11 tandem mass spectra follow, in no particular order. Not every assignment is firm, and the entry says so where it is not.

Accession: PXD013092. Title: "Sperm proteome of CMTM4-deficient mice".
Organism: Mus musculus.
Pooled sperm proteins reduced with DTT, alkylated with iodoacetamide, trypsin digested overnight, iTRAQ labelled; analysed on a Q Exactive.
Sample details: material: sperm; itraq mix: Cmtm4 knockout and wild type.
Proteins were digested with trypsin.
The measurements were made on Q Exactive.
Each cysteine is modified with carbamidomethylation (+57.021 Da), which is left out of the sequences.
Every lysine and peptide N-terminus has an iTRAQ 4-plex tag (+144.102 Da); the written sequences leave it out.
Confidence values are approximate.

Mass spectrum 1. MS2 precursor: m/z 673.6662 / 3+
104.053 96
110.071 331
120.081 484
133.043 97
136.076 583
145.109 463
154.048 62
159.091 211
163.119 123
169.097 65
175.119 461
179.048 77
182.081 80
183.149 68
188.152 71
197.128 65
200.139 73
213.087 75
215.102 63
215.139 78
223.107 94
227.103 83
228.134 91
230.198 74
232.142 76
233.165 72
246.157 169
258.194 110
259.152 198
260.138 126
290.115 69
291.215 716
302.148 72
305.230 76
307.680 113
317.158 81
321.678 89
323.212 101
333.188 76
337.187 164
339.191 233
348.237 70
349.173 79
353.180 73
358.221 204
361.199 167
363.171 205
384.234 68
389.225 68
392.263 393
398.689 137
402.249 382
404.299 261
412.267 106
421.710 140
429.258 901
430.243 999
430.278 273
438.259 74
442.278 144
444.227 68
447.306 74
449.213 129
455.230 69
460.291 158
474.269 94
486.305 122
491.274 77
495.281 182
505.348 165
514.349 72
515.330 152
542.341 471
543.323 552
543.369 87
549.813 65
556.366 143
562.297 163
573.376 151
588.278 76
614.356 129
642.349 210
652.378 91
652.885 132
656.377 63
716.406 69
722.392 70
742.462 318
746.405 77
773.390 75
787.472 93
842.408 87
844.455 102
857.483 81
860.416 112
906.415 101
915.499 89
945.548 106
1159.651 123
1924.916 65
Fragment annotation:
  291.215 y1
  392.263 y2
  505.348 y3
  339.191 b2
  438.259 b3
  495.281 b4
  642.349 b5
  321.678 b5^2
  773.390 b6
  860.416 b7
  842.408 b7-18
  421.710 b7-18^2
  614.356 a5
  104.053 Imm-M
  110.071 Imm-H
  120.081 Imm-F
  136.076 Imm-Y
  145.109 whole tag
Candidate: GHVGFMSYDN(deam)NFLTK - 0.50 or GHVGFMSYDNN(deam)FLTK - 0.35

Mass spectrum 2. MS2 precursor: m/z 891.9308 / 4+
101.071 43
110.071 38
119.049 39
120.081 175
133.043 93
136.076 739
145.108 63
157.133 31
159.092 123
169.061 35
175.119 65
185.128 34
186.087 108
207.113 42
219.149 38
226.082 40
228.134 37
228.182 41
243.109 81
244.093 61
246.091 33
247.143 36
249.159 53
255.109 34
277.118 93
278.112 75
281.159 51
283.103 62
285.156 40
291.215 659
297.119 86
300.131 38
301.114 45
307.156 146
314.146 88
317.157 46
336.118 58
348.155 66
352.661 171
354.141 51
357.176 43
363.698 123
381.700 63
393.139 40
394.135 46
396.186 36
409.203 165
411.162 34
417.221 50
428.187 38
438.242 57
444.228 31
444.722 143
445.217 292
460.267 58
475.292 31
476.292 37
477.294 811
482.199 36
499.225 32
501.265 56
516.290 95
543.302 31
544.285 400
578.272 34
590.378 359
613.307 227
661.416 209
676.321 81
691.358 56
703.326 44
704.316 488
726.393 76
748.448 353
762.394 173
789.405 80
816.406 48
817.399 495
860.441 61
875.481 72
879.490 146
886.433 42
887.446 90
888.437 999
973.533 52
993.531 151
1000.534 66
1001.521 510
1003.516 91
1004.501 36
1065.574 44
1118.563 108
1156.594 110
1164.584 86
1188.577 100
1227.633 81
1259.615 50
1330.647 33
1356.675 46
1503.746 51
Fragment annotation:
  291.215 y1
  477.294 y2
  590.378 y3
  661.416 y4
  748.448 y5
  879.490 y6
  993.531 y7
  1156.594 y8
  1227.633 y9
  1356.675 y10
  1503.746 y11
  317.157 b2
  445.217 b3
  544.285 b4
  704.316 b5
  817.399 b6
  888.437 b7
  1001.521 b8
  1164.584 b9
  460.267 y2-17
  300.131 b2-17
  428.187 b3-17
  417.221 a3
  516.290 a4
  676.321 a5
  789.405 a6
  860.441 a7
  157.133 LA-28 internal
  185.128 LA internal
  186.087 GQ internal
  219.149 VF-28 internal
  228.134 QV internal
  243.109 NQ internal
  244.093 DGA internal
  246.091 NM internal
  247.143 VF internal
  277.118 FE internal
  278.112 YN internal
  285.156 GQV internal
  301.114 GDGA internal
  314.146 ANQ internal
  336.118 YGD internal
  348.155 FEA internal
  393.139 YGDG internal
  444.228 VCLA internal
  101.071 Imm-Q
  120.081 Imm-F
  133.043 Imm-C(cam)
  136.076 Imm-Y
  159.092 Imm-W
  145.108 whole tag
Candidate: N(deam)GQVCLALYGDGAANQGQVFEAYNMSALWK - 0.95
Chemical formula: C152[13C]6H238N40[15N]2O48S2
Mass error: -3.3 ppm
Backbone bonds with an ion: 19 of 29

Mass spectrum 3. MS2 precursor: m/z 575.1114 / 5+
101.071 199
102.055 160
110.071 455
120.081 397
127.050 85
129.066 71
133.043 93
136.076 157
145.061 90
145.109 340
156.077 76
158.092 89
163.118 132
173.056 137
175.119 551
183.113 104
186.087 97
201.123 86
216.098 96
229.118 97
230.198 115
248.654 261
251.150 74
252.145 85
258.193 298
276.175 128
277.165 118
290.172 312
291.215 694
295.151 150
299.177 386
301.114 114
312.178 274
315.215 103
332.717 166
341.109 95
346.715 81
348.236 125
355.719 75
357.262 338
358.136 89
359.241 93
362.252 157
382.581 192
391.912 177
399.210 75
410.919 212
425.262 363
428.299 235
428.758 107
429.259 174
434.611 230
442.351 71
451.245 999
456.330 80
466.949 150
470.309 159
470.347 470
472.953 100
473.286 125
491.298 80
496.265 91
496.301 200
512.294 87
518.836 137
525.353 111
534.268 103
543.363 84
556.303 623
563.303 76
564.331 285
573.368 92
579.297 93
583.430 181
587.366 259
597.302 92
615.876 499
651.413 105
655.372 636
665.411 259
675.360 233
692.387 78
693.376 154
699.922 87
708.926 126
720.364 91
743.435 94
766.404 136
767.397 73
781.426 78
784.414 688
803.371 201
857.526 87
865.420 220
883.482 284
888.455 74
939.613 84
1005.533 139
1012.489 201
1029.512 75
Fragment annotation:
  175.119 y1
  312.178 y2
  425.262 y3
  556.303 y4
  655.372 y5
  784.414 y6
  883.482 y7
  258.193 b1
  357.262 b2
  470.347 b3
  583.430 b4
  939.613 b7
  470.309 b7^2
  518.836 b8^2
  587.366 b9^2
  391.912 b9^3
  615.876 b10^2
  410.919 b10^3
  665.411 b11^2
  708.926 b12^2
  472.953 b12^3
  158.092 y1-17
  295.151 y2-17
  766.404 y6-18
  699.922 b12-18^2
  743.435 b13-18^2
  230.198 a1
  442.351 a3
  145.061 GN(deam)-28 internal
  173.056 GN(deam) internal
  186.087 QG internal
  201.123 VE-28 internal
  216.098 SQ internal
  229.118 VE internal
  251.150 LH internal
  301.114 QGN(deam) internal
  358.136 QGN(deam)G internal
  101.071 Imm-Q
  102.055 Imm-E
  110.071 Imm-H
  145.109 whole tag
  473.286 b12^3 isotope
Candidate: LVLLAERPHGVSSQGN(deam)GQVEVMLHR - 0.65 or LVLLAERPHGVSSQGNGQ(deam)VEVMLHR - 0.15 or LVLLAERPHGVSSQ(deam)GNGQVEVMLHR - 0.05 or something else - 0.15

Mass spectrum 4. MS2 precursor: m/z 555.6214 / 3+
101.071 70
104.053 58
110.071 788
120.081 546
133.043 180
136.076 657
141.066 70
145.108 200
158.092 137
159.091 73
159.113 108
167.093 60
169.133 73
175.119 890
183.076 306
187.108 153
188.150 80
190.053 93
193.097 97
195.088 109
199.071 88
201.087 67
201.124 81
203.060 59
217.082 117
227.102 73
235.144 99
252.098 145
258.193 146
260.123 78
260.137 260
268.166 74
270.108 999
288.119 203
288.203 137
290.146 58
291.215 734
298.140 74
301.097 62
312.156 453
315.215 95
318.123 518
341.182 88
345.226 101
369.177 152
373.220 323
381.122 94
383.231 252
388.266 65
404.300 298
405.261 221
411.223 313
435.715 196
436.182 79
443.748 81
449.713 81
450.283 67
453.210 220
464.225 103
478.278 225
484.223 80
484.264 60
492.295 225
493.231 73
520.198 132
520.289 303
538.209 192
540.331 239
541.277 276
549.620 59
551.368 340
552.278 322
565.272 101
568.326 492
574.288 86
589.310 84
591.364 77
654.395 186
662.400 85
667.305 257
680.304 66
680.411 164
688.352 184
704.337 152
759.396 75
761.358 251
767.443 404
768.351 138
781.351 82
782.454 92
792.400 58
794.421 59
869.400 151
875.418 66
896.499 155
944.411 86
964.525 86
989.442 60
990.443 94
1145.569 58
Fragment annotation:
  291.215 y1
  404.300 y2
  551.368 y3
  680.411 y4
  767.443 y5
  1145.569 y9
  260.137 b1
  373.220 b2
  520.289 b3
  589.310 b4
  704.337 b5
  761.358 b6
  449.713 b7^2
  493.231 b8^2
  662.400 y4-18
  443.748 y6-18^2
  484.223 b8-18^2
  345.226 a2
  492.295 a3
  549.620 parent-18^3
  110.071 Imm-H
  120.081 Imm-F
  145.108 whole tag
Candidate: DLFS(-h2o)DGHSEFLK - 0.45 or DLFSD(-h2o)GHSEFLK - 0.45
These differ only in where the modification sits.

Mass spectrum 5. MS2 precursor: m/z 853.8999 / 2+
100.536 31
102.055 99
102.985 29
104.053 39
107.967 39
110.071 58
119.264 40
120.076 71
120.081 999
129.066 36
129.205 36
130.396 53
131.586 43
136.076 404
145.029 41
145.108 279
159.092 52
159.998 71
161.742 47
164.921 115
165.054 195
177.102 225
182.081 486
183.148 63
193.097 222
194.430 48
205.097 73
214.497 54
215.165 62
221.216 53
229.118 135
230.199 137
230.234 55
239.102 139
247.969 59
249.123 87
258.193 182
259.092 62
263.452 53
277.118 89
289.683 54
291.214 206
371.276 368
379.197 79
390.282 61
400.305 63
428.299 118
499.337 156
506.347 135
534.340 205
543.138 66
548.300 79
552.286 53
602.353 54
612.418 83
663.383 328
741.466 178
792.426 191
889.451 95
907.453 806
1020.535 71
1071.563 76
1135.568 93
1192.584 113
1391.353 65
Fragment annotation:
  182.081 y1
  239.102 y2
  258.193 b1
  371.276 b2
  534.340 b3
  663.383 b4
  792.426 b5
  907.453 b6
  1020.535 b7
  1135.568 b8
  1192.584 b9
  230.199 a1
  506.347 a3
  177.102 GF-28 internal
  205.097 GF internal
  229.118 DL internal
  249.123 FE-28 internal
  259.092 EE internal
  277.118 FE internal
  102.055 Imm-E
  120.081 Imm-F
  136.076 Imm-Y
  145.108 whole tag
Candidate: ILYEEDLDGFEGY - 0.99
Chemical formula: C76[13C]3H111N14[15N]O27
Mass error: +0.4 ppm
Backbone bonds with an ion: 11 of 12

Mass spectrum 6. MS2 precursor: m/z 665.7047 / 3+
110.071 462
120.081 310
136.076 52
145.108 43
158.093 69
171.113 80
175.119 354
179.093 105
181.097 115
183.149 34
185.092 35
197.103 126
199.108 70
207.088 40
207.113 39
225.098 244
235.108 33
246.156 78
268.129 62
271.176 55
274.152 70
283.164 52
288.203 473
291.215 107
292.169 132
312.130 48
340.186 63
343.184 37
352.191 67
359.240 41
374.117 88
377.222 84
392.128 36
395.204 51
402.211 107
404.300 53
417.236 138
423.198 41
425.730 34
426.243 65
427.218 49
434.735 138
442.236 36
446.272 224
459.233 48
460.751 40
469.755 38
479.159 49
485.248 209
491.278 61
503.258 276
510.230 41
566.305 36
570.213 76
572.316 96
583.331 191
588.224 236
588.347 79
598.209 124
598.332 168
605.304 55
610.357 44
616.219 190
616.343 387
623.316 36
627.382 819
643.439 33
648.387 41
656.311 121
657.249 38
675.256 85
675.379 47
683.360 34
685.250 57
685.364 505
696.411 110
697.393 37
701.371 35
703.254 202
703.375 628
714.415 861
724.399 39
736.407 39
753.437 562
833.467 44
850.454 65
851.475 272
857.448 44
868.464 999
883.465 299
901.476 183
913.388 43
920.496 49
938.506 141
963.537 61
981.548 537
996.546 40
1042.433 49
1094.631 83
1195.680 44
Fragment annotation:
  175.119 y1
  246.156 y2
  359.240 y3
  446.272 y4
  583.331 y5
  292.169 y5^2
  696.411 y6
  753.437 y7
  377.222 y7^2
  868.464 y8
  434.735 y8^2
  981.548 y9
  491.278 y9^2
  1094.631 y10
  1195.680 y11
  274.152 b1
  402.211 b2
  503.258 b3
  616.343 b4
  703.375 b5
  901.476 b7
  158.093 y1-17
  566.305 y5-17
  283.164 y5-18^2
  736.407 y7-17
  850.454 y8-18
  425.730 y8-18^2
  963.537 y9-18
  485.248 b3-18
  685.364 b5-18
  883.465 b7-18
  996.546 b8-18
  588.347 a4
  675.379 a5
  171.113 GL internal
  181.097 PT-18 internal
  185.092 SP internal
  197.103 HS-28 internal
  199.108 PT internal
  207.088 HS-18 internal
  225.098 HS internal
  395.204 GLHS internal
  423.198 N(deam)GLH internal
  110.071 Imm-H
  145.108 whole tag
Candidate: EQTLSPTIIN(deam)GLHSIAR - 0.99
Chemical formula: C84[13C]3H147N24[15N]O28
Mass error: +0.2 ppm
Backbone bonds with an ion: 16 of 16

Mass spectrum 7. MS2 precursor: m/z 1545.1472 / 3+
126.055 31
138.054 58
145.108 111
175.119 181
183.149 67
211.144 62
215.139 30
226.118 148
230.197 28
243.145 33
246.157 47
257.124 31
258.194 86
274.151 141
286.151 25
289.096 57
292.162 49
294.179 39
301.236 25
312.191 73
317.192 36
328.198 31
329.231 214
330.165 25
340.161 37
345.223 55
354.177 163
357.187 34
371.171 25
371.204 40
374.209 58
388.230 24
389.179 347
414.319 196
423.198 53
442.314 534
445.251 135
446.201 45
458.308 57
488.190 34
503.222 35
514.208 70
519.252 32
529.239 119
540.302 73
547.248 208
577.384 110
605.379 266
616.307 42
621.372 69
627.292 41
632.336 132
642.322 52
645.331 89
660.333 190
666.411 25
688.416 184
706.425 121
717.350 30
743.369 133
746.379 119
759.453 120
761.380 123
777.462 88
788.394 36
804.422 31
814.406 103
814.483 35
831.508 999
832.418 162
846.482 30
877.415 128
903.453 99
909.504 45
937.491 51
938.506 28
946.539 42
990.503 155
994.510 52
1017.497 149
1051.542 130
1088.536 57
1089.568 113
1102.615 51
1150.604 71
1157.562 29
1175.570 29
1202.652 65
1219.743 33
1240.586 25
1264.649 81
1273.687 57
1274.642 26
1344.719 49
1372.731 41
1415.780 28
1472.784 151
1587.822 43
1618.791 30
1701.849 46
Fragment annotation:
  175.119 y1
  345.223 y3
  458.308 y4
  621.372 y5
  831.508 y7
  946.539 y8
  666.411 y10^2
  258.194 b1
  329.231 b2
  442.314 b3
  605.379 b4
  706.425 b5
  777.462 b6
  937.491 b7
  994.510 b8
  1051.542 b9
  1150.604 b10
  1264.649 b11
  328.198 y3-17
  814.483 y7-17
  688.416 b5-18
  759.453 b6-18
  230.197 a1
  301.236 a2
  414.319 a3
  577.384 a4
  909.504 a7
  183.149 LP-28 internal
  211.144 LP internal
  215.139 IT internal
  226.118 PQ internal
  257.124 QQ internal
  289.096 QC internal
  294.179 PIT-18 internal
  312.191 PIT internal
  330.165 TLD internal
  340.161 NPQ internal
  354.177 PQQ internal
  374.209 PLY internal
  388.230 KD internal
  514.208 PQQC internal
  540.302 PITLD internal
  627.292 PQQCL internal
  145.108 whole tag
Candidate: LALYTACGGVNPQQCLPITLDVGTENEELLKDPLYIGLR with an M+1 precursor - 0.60 or LALYTACGGVNPQQCLPITLDVGTEN(deam)EELLKDPLYIGLR - 0.20 or something else - 0.20
The 1 Da shift has two readings: isotope or deamidation.

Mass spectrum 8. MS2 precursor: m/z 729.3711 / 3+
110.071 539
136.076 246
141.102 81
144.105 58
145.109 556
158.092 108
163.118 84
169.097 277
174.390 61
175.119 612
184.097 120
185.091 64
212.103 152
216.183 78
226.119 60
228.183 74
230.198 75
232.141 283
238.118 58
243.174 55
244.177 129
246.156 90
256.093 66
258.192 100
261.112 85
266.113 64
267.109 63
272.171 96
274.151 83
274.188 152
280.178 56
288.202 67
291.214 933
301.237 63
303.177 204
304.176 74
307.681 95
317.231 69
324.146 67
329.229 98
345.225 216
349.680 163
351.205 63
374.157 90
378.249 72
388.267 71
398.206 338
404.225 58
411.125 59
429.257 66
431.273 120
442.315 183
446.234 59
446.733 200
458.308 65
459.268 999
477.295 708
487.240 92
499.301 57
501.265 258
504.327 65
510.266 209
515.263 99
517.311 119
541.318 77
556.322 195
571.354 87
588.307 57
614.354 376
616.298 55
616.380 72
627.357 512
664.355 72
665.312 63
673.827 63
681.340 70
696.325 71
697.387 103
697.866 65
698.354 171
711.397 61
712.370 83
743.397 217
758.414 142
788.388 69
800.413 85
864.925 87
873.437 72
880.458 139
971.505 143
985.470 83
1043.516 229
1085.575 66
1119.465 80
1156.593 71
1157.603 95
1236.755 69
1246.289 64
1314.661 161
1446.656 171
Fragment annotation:
  175.119 y1
  510.266 y4
  696.325 y6
  880.458 y8
  1043.516 y9
  1156.593 y10
  698.354 b4
  349.680 b4^2
  398.206 b5^2
  446.733 b6^2
  515.263 b7^2
  158.092 y1-17
  110.071 Imm-H
  136.076 Imm-Y
  145.109 whole tag
  1157.603 y10 isotope
Candidate: RHEMPPHIYAIADTAYR with an M+1 precursor - 0.99
Chemical formula: C95[13C]3H149N28[15N]O26S
Backbone bonds with an ion: 9 of 16

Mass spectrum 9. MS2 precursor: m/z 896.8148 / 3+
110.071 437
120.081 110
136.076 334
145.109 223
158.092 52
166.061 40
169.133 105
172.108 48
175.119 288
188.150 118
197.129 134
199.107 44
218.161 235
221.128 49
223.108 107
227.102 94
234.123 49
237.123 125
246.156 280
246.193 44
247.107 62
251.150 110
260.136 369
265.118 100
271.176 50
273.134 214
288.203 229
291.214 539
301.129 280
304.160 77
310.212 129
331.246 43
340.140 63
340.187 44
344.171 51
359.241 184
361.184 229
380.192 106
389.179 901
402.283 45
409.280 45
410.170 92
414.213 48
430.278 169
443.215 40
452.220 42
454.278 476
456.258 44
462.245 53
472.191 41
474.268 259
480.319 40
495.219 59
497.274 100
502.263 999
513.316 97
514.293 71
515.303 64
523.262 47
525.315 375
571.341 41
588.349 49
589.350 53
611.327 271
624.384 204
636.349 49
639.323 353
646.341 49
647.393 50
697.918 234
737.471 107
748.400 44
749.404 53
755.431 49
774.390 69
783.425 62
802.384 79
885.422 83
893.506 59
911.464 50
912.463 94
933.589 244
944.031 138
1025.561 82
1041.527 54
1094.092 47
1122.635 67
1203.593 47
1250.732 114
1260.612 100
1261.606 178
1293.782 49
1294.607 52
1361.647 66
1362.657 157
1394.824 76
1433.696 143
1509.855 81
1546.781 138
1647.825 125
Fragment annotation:
  291.214 y1
  454.278 y2
  525.315 y3
  624.384 y4
  737.471 y5
  933.589 y7
  1293.782 y10
  647.393 y10^2
  1394.824 y11
  697.918 y11^2
  1509.855 y12
  755.431 y12^2
  893.506 y14^2
  944.031 y15^2
  1025.561 y16^2
  1094.092 y17^2
  260.136 b1
  389.179 b2
  502.263 b3
  639.323 b4
  802.384 b5
  452.220 b6^2
  1294.607 b9
  885.422 b6-18
  443.215 b6-18^2
  361.184 a2
  474.268 a3
  611.327 a4
  774.390 a5
  169.133 PV-28 internal
  197.129 PV internal
  237.123 YT-28 internal
  247.107 YT-18 internal
  251.150 LH internal
  265.118 YT internal
  273.134 HY-28 internal
  301.129 HY internal
  310.212 PVI internal
  380.192 ELH internal
  409.280 PVIV internal
  414.213 LHY internal
  462.245 TFGR internal
  480.319 PVIVA internal
  110.071 Imm-H
  120.081 Imm-F
  136.076 Imm-Y
  145.109 whole tag
Candidate: DELHYTYLDTFGRPVIVAYK - 0.99
Chemical formula: C121[13C]6H190N28[15N]2O34
Mass error: +0.9 ppm
Backbone bonds with an ion: 15 of 19

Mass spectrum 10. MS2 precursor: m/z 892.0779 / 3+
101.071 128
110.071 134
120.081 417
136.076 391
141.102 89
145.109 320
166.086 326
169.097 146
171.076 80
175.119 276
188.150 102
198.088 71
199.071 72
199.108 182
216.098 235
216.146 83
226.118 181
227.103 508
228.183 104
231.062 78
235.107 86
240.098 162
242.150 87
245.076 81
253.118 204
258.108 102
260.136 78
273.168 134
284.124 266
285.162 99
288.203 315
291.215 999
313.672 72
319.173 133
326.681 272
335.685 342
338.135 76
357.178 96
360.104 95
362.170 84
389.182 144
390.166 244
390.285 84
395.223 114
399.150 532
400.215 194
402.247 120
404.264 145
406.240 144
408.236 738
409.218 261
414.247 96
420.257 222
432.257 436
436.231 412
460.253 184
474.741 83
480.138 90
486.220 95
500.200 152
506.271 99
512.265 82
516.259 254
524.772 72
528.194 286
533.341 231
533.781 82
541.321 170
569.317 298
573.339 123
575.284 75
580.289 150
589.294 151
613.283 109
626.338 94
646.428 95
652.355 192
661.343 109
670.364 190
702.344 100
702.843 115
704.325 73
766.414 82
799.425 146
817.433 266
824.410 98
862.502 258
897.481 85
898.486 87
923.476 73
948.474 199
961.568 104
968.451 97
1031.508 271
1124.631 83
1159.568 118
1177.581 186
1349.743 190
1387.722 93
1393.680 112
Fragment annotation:
  166.086 y1
  253.118 y2
  319.173 b2
  432.257 b3
  569.317 b4
  285.162 b4^2
  670.364 b5
  335.685 b5^2
  817.433 b6
  409.218 b6^2
  948.474 b7
  474.741 b7^2
  1177.581 b9
  589.294 b9^2
  702.344 b11^2
  235.107 y2-18
  414.247 b3-18
  652.355 b5-18
  326.681 b5-18^2
  799.425 b6-18
  400.215 b6-18^2
  1031.508 b8-18
  516.259 b8-18^2
  1159.568 b9-18
  580.289 b9-18^2
  404.264 a3
  541.321 a4
  284.124 PAD internal
  360.104 DDE internal
  390.166 PEY internal
  399.150 PADD internal
  528.194 PADDE internal
  101.071 Imm-Q
  110.071 Imm-H
  120.081 Imm-F
  136.076 Imm-Y
  145.109 whole tag
  702.843 b11^2 isotope
Candidate: SSIHTFMTQPEYPADDELSQSF - 0.90
Chemical formula: C115[13C]3H172N27[15N]O41S
Mass error: +3.4 ppm
Backbone bonds with an ion: 10 of 21

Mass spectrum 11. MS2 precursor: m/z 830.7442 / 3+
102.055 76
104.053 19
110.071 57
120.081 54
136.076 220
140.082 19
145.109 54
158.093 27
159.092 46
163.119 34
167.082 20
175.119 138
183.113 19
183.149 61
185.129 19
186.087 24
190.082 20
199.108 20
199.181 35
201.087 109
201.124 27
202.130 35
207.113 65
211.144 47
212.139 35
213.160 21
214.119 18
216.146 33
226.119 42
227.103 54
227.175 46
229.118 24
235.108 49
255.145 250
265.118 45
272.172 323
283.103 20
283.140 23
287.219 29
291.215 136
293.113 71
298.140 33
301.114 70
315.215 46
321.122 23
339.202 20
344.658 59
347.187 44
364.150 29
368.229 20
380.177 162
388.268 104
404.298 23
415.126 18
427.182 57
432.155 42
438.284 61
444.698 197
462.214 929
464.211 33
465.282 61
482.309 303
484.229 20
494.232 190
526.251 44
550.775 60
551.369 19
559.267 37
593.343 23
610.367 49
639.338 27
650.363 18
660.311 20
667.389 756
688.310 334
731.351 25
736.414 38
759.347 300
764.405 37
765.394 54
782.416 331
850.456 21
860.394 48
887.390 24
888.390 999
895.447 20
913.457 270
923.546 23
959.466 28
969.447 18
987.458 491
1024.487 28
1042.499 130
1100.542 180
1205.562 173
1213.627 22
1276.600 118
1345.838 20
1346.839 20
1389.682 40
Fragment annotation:
  175.119 y1
  272.172 y2
  482.309 y4
  610.367 y5
  667.389 y6
  782.416 y7
  913.457 y8
  1042.499 y9
  1205.562 y10
  1276.600 y11
  1389.682 y12
  216.146 b1
  347.187 b2
  462.214 b3
  559.267 b4
  688.310 b5
  759.347 b6
  888.390 b7
  987.458 b8
  1100.542 b9
  1213.627 b10
  158.093 y1-17
  255.145 y2-17
  368.229 y3-17
  465.282 y4-17
  593.343 y5-17
  650.363 y6-17
  765.394 y7-17
  1024.487 y9-18
  969.447 b8-18
  660.311 a5
  731.351 a6
  860.394 a7
  959.466 a8
  183.149 PL-28 internal
  185.129 LA internal
  186.087 GQ internal
  199.108 PE-28 internal
  199.181 LL-28 internal
  201.087 EA internal
  201.124 EV-28 internal
  207.113 AY-28 internal
  211.144 PL internal
  213.160 VL internal
  226.119 QP internal
  227.103 PE internal
  227.175 LL internal
  229.118 EV internal
  235.108 AY internal
  265.118 YE-28 internal
  283.140 GQP internal
  293.113 YE internal
  298.140 PEA internal
  301.114 N(deam)GQ internal
  339.202 QPL internal
  364.150 AYE internal
  427.182 PEAE internal
  432.155 MN(deam)GQ internal
  526.251 PEAEV internal
  639.338 PEAEVL internal
  102.055 Imm-E
  104.053 Imm-M
  136.076 Imm-Y
  145.109 whole tag
Candidate: AMDPEAEVLLAYEMN(deam)GQPLPR with an M+1 precursor - 0.90
Chemical formula: C106[13C]3H173N26[15N]O35S2
Backbone bonds with an ion: 19 of 20